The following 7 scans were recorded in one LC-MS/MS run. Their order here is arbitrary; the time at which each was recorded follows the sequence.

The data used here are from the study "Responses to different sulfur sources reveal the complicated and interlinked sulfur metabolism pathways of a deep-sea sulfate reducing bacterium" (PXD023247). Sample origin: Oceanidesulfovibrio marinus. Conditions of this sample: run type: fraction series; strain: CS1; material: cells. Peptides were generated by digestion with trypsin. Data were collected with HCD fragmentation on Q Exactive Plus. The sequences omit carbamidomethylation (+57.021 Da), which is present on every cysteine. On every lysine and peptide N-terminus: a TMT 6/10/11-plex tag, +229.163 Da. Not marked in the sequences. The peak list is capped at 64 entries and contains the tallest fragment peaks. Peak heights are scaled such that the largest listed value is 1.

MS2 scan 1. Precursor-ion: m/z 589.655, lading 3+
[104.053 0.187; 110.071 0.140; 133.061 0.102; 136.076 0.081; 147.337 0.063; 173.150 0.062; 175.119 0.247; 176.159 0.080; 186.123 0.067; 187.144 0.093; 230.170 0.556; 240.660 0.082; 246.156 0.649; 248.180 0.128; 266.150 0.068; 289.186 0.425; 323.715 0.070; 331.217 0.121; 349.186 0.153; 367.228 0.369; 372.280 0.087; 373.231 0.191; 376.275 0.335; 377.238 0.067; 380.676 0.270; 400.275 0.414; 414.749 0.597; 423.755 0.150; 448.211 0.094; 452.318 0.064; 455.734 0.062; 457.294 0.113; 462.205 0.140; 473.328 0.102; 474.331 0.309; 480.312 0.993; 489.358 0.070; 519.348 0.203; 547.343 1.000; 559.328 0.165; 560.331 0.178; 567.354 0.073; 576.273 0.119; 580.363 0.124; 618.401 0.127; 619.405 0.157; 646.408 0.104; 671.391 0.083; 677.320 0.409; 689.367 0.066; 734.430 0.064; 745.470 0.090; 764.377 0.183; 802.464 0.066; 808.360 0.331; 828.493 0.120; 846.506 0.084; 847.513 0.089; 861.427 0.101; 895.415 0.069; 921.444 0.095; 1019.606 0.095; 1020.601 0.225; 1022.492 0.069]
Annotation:
y1 +R: 175.119
y2 +A: 246.156
y5 +NTD: 576.273
y6 +T: 677.320
y7 +M: 808.360
y8 +L: 921.444
y9 +T: 1022.492
b1 +H: 367.228
b2 +L: 480.312
b2 2+: 240.660
b3 2+ +P: 289.186
b5 2+ +PA: 373.231
b6 +T: 846.506
b6 2+: 423.755
b6-H2O: 828.493
b6-H2O 2+: 414.749
a2: 452.318
int PPA: 266.150
M immonium: 104.053
H immonium: 110.071
whole tag: 230.170
b6 isotope: 847.513
Peptide call: HLPPATLMTNTDAR (confidence 99%)
Elution time: 27.9 minutes

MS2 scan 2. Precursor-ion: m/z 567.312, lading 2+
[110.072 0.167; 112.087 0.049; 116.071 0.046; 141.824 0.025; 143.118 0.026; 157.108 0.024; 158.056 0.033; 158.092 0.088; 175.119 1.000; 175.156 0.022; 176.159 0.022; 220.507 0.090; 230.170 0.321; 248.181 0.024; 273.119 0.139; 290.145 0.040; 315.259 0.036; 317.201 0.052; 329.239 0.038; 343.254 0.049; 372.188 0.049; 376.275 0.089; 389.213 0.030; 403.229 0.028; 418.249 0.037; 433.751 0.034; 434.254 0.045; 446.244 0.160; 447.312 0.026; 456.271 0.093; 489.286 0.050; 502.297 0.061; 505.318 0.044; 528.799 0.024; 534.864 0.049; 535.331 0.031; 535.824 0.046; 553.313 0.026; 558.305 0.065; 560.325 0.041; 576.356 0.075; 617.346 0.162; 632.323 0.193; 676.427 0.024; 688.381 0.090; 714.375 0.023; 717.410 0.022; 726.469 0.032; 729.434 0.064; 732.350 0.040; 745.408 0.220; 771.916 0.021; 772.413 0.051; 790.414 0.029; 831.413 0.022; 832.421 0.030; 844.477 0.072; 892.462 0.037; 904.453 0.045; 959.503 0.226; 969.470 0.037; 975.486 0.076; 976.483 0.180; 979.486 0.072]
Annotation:
y1 +R: 175.119
y2 +D: 290.145
y3 +V: 389.213
y4 +L: 502.297
y5 +W: 688.381
b1 +S: 317.201
b2 +E: 446.244
b3 +W: 632.323
b4 +L: 745.408
b5 +V: 844.477
b6 +D: 959.503
y1-H2O: 157.108
y1-NH3: 158.092
y2-NH3: 273.119
y3-NH3: 372.188
a2: 418.249
a4: 717.410
precursor-H2O 2+: 558.305
R-NH3 immonium: 112.087
whole tag: 230.170
Peptide call: SEWLVDR (confidence 99%)
Elution time: 29.9 minutes

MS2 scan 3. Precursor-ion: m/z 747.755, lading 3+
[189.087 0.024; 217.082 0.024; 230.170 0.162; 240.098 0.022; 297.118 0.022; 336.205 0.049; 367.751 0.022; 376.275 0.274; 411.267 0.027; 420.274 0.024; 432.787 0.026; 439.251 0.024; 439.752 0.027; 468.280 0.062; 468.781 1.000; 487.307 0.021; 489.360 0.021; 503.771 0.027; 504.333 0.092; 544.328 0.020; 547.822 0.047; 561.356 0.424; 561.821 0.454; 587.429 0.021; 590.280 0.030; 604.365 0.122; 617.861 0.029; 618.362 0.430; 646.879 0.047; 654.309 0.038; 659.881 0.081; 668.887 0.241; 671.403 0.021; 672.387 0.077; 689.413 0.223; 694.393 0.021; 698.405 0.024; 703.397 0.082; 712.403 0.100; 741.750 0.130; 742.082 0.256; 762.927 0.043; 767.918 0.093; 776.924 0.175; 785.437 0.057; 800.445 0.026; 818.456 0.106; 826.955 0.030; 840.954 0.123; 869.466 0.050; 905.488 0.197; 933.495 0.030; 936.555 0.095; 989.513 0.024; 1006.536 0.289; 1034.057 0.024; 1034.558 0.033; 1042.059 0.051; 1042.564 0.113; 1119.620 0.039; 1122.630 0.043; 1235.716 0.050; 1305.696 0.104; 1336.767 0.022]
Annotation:
y1 +K: 376.275
y2 +Q: 504.333
y3 +G: 561.356
y4 +Q: 689.413
y5 +E: 818.456
y6 +S: 905.488
y7 +T: 1006.536
y7 2+: 503.771
y8 +I: 1119.620
y9 +W: 1305.696
b1 +K: 587.429
b2 2+ +F: 367.751
b3 2+ +S: 411.267
b4 +D: 936.555
b4 2+: 468.781
b5 +W: 1122.630
b5 2+: 561.821
b6 +I: 1235.716
b6 2+: 618.362
b7 +T: 1336.767
b7 2+: 668.887
b8 2+ +S: 712.403
b9 2+ +E: 776.924
b10 2+ +Q: 840.954
b11 2+ +G: 869.466
b12 2+ +Q: 933.495
y2-NH3: 487.307
y3-NH3: 544.328
y4-H2O: 671.403
y4-NH3: 672.387
y5-H2O: 800.445
y7-NH3: 989.513
b7-H2O 2+: 659.881
b8-H2O 2+: 703.397
b9-H2O 2+: 767.918
precursor-H2O 3+: 741.750
precursor-NH3 3+: 742.082
int TS: 189.087
int SE: 217.082
whole tag: 230.170
Peptide call: KFSDWITSEQGQK (confidence 99%)
Elution time: 37.1 minutes

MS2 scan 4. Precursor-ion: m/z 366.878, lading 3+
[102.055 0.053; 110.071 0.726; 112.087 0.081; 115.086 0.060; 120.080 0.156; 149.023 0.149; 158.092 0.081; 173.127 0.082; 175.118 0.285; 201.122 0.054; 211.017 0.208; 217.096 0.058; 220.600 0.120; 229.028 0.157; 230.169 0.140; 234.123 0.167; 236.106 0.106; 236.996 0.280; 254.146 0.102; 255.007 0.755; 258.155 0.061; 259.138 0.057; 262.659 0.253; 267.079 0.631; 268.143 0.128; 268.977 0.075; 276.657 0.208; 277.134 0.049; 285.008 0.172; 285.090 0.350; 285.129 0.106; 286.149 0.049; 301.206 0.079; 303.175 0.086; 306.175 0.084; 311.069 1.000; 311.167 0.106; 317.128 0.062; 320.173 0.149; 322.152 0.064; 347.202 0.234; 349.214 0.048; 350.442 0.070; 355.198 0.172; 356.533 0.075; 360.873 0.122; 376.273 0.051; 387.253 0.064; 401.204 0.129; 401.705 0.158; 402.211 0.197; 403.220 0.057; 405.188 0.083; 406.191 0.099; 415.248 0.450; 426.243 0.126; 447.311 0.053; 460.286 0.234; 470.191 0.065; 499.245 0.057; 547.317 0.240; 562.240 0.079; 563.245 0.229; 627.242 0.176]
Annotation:
y1 +R: 175.118
y3 +AT: 347.202
y4 +L: 460.286
y5 +S: 547.317
b1 +A: 301.206
b2 +N: 415.248
b3 2+ +H: 276.657
b4 2+ +S: 320.173
y1-NH3: 158.092
y2-H2O: 258.155
y2-NH3: 259.138
b3-NH3 2+: 268.143
b4-H2O 2+: 311.167
a2: 387.253
precursor-H2O 3+: 360.873
H immonium: 110.071
R-NH3 immonium: 112.087
whole tag: 230.169
Peptide call: ANHSLATR (confidence 99%)
Elution time: 6.4 minutes

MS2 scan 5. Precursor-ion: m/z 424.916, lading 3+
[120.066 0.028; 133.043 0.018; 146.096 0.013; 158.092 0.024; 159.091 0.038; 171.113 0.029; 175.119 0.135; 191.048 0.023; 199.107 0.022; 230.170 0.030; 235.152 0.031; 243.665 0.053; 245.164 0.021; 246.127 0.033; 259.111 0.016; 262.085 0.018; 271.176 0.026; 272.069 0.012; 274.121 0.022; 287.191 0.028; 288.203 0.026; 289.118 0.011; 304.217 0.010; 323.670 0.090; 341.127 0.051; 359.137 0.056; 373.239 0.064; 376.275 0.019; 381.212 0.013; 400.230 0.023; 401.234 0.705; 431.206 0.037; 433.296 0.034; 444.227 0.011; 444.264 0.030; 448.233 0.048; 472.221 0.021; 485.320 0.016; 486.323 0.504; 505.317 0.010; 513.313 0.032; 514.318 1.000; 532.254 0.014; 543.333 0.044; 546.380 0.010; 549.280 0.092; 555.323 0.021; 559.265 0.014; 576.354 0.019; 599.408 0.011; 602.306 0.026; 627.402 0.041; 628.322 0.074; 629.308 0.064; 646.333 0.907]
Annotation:
y1 +R: 175.119
y2 +L: 288.203
y3 +C: 448.233
y4 +T: 549.280
y5 +P: 646.333
y5 2+: 323.670
b1 +G: 287.191
b2 +N: 401.234
b3 +I: 514.318
b4 +I: 627.402
y1-NH3: 158.092
y2-NH3: 271.176
y3-NH3: 431.206
y4-NH3: 532.254
y5-H2O: 628.322
y5-NH3: 629.308
a2: 373.239
a3: 486.323
a4: 599.408
int PT-CO: 171.113
int PT: 199.107
int CL-CO: 246.127
int TC: 262.085
int CL: 274.121
int PTC-H2O: 341.127
int PTC: 359.137
int IPTC: 472.221
C(cam) immonium: 133.043
whole tag: 230.170
Peptide call: GNIIPTCLR (confidence 99%)
Elution time: 34.1 minutes

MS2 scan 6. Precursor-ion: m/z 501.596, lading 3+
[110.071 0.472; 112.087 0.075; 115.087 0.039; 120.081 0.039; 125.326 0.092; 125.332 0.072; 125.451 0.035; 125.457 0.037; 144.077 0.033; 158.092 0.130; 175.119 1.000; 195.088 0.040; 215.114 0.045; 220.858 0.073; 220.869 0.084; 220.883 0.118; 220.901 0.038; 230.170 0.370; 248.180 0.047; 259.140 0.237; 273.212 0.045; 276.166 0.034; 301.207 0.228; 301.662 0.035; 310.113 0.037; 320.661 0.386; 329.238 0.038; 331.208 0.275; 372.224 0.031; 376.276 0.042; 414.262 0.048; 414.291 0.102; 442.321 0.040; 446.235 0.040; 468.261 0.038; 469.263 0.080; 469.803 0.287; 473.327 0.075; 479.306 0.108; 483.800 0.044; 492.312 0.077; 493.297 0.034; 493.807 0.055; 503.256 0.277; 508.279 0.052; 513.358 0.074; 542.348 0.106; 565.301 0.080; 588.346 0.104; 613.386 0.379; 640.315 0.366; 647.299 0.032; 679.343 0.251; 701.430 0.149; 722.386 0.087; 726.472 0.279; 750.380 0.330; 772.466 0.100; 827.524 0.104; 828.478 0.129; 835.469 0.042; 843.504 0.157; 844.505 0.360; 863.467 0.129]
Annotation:
y1 +R: 175.119
y3 +VG: 331.208
y4 +D: 446.235
y5 +G: 503.256
y6 +H: 640.315
y6 2+: 320.661
b2 +FM: 508.279
b3 +G: 565.301
b4 +N: 679.343
b5 +A: 750.380
b6 +I: 863.467
y1-NH3: 158.092
y2-NH3: 215.114
a5: 722.386
a6: 835.469
int HG: 195.088
int HGD: 310.113
H immonium: 110.071
R-NH3 immonium: 112.087
F immonium: 120.081
whole tag: 230.170
Peptide call: FMGNAIHGDVGR (confidence 99%)
Elution time: 25.3 minutes

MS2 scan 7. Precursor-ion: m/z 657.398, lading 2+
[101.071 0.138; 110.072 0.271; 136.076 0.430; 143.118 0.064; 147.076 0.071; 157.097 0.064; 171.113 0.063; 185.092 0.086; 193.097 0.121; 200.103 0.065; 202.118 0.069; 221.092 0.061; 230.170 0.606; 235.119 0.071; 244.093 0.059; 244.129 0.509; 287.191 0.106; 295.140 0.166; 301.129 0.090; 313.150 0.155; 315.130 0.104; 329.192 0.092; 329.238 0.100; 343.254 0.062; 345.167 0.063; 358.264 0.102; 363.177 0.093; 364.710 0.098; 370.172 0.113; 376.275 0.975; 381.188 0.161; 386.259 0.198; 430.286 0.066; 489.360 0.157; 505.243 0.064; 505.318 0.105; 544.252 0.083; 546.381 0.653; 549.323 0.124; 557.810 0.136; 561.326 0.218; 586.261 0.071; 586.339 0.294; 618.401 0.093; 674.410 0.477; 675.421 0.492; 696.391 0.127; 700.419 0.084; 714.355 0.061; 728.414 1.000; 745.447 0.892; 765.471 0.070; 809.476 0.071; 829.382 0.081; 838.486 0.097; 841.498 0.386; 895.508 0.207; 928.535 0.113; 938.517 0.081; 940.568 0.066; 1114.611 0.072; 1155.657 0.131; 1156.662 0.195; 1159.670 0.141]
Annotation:
y1 +K: 376.275
y2 +E: 505.318
y3 +L: 618.401
y4 +F: 765.471
y5 +Y: 928.535
b1 +G: 287.191
b2 +V: 386.259
b3 +Y: 549.323
b4 +F: 696.391
b5 +L: 809.476
b6 +E: 938.517
a2: 358.264
Y immonium: 136.076
whole tag: 230.170
Peptide call: GVYFLEK (confidence 99%)
Elution time: 42.4 minutes